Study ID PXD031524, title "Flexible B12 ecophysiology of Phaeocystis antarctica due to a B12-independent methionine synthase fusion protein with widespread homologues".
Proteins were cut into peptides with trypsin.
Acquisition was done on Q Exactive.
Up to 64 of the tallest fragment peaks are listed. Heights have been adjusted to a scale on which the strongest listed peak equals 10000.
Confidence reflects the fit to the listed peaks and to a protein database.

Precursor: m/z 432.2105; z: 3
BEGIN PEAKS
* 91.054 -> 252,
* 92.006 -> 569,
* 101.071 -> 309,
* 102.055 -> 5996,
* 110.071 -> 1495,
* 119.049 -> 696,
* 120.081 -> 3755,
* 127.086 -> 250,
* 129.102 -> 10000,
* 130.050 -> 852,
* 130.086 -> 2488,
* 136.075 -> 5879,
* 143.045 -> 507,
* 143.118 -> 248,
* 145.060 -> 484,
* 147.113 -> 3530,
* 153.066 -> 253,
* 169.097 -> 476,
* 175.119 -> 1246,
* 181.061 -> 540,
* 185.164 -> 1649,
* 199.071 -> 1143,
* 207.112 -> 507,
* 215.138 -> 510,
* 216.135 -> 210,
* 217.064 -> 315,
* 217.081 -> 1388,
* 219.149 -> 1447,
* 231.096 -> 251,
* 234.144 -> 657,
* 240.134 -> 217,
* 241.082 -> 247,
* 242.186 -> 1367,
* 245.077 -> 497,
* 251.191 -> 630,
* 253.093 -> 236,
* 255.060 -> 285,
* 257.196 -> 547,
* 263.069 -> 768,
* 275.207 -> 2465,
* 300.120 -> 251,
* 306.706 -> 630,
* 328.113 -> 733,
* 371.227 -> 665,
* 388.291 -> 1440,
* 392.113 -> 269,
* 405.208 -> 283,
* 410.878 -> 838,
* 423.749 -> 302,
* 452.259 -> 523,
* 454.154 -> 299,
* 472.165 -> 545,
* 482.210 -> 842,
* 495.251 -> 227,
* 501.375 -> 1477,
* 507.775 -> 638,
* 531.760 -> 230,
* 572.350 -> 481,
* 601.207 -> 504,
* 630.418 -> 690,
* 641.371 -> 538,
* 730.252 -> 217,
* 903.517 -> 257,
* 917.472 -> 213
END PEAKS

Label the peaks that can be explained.
mz,ion
147.113,y1 +K
275.207,y2 +K
388.291,y3 +L
501.375,y4 +L
251.191,y4(2+)
630.418,y5 +E
423.749,y7(2+) +SE
903.517,y8 +G
452.259,y8(2+)
263.069,b2 +M(ox)D
392.113,b3 +E
129.102,y1-18
130.086,y1-17
257.196,y2-18
306.706,y5-18(2+)
371.227,y6-18(2+)
507.775,y9-18(2+)
199.071,b2-64
328.113,b3-64
472.165,b5-64
601.207,b6-64
730.252,b7-64
410.878,prec-64(3+)
102.055,imm(E)

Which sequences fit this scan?
1) M(ox)DEGSEELLKK	almost certain

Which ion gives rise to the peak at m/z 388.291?
m/z 388.291 corresponds to y3, i.e. the last 3 residues (LKK), charge 1+.

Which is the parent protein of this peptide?
ATP synthase subunit alpha (atpA, G9FIC2), residues 482 to 492.

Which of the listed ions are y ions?
y1, y2, y3, y4, y5, y7 and y8.

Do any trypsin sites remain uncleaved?
Count: 1. Location: after K10.